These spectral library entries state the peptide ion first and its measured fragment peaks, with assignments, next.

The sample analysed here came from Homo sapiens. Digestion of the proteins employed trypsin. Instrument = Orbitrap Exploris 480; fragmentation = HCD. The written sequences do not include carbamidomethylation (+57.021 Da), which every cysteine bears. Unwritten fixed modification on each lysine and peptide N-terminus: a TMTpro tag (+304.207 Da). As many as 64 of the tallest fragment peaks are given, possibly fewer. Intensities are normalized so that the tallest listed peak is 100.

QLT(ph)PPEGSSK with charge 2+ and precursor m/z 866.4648
110.071	15	?
155.082	7	?
167.118	6	int(PP-CO)
175.119	16	?
195.113	13	int(PP)
226.119	8	?
230.171	29	?
232.178	9	?
233.180	19	?
235.120	8	?
240.098	6	?
305.215	29	cleaved tag
334.707	7	?
388.289	23	?
405.278	7	a1
410.217	12	?
420.224	7	?
433.274	49	b1
451.232	11	?
451.319	35	y1
456.258	18	?
461.314	15	?
503.280	7	y7++
530.353	16	?
531.790	6	?
538.352	13	y2
546.357	22	b2
548.374	16	?
557.286	7	?
580.341	10	?
599.303	8	?
608.281	8	?
625.388	6	y3
629.395	100	b3-H3PO4
638.291	12	?
645.424	26	?
647.403	10	?
682.405	13	y4
702.449	15	?
745.819	8	?
768.433	7	?
817.475	36	parent-H3PO4++
817.960	7	?
819.440	6	?
826.479	17	?
833.488	6	?
833.816	7	?
845.418	7	?
908.504	25	y6
954.998	6	?
958.490	8	?
965.521	6	?
981.500	9	?
987.558	8	?
1005.555	98	y7
1088.586	7	y8-H3PO4
1155.013	7	?
1170.163	6	?
1171.668	11	?
1201.656	10	?
1472.801	10	?
1476.831	6	?
1477.833	7	?
1479.826	6	?
Estimated confidence: 0.99

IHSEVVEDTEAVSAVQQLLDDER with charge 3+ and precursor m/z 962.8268
110.071	27	H immonium
120.081	21	?
136.076	20	?
175.119	29	y1
183.150	21	?
230.170	25	?
304.162	77	y2
305.214	33	cleaved tag
339.204	22	?
372.222	18	?
377.215	20	b4-H2O++
386.220	93	b4++
418.299	59	b1
419.189	31	y3
421.757	25	?
435.754	100	b5++
451.320	63	?
485.289	45	b6++
531.383	43	?
534.215	21	y4
539.369	33	?
548.373	65	?
549.809	39	b7++
550.388	16	?
555.358	31	b2
607.323	58	b8++
614.380	19	?
625.799	19	?
627.790	20	?
636.799	49	?
647.299	23	y5
648.842	49	b9-H2O++
649.342	50	b9-H2O++ isotope
657.846	28	b9++
658.348	32	b9++ isotope
660.426	47	?
661.321	18	?
685.788	19	?
713.365	26	b10-H2O++
713.865	36	y13-NH3++
722.370	30	b10++
722.870	47	b10++ isotope
724.455	20	?
757.887	28	b11++
758.387	34	b11++ isotope
760.384	19	y6
771.432	43	b4
775.455	20	?
846.177	18	?
865.440	16	?
870.507	42	b5
888.439	16	y7
969.574	31	b6
999.484	18	y8-NH3
1016.503	30	y8
1077.730	19	?
1115.567	28	y9
1186.610	24	y10
1273.639	62	y11
1274.642	76	y11 isotope
1372.710	17	y12
1373.713	30	?
1443.749	18	?
1444.746	28	?
Estimated confidence: 0.99